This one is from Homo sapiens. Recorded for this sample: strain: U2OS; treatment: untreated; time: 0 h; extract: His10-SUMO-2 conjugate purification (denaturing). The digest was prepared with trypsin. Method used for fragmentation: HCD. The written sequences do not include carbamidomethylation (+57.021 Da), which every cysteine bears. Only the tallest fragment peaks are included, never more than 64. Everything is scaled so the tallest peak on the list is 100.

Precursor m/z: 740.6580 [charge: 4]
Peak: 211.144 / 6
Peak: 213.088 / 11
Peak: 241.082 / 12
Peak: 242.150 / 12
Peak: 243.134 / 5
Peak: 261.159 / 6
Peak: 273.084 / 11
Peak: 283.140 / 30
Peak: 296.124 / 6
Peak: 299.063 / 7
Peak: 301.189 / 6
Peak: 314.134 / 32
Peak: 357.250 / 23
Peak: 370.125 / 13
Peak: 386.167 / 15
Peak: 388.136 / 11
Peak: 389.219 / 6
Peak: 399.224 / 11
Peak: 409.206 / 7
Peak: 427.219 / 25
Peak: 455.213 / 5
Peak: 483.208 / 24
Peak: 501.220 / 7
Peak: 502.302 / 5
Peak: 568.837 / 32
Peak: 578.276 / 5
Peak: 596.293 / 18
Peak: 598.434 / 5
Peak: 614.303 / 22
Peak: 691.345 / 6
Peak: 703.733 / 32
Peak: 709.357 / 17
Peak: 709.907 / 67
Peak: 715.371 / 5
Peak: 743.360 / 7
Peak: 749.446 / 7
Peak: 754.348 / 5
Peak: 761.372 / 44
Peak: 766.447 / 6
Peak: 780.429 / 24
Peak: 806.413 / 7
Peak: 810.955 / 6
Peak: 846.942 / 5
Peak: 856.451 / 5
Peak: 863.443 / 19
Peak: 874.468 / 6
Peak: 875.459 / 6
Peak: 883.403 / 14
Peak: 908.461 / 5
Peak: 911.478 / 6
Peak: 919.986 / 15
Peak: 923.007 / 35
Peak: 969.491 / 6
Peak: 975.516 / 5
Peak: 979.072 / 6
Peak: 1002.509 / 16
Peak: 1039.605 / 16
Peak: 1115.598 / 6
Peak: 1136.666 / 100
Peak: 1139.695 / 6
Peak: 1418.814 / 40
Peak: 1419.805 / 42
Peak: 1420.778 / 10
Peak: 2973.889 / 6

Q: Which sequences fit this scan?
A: EEELLFLQLPDTLPGQPPTQDIKPIK
Confidence in the match: almost certain, 99%

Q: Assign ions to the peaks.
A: 211.144 internal LP; 213.088 internal PD; 241.082 b2-H2O; 242.150 internal LQ; 243.134 internal EL; 261.159 internal LF; 283.140 internal PGQ; 296.124 internal PDT-H2O; 314.134 internal PDT; 357.250 y3; 370.125 b3-H2O; 388.136 b3; 389.219 internal FLQ; 427.219 internal LPDT; 483.208 b4-H2O; 501.220 b4; 502.302 internal LFLQ; 568.837 y10++; 596.293 b5-H2O; 598.434 y5; 614.303 b5; 709.907 y13++; 743.360 b6-H2O; 761.372 b6; 766.447 y14++; 856.451 b7-H2O; 923.007 y17++; 1002.509 b8; 1039.605 y9; 1115.598 b9; 1136.666 y10; 1418.814 y13; 1419.805 y13 13C

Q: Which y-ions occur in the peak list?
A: y3, y5, y9, y10, y13, y14 and y17.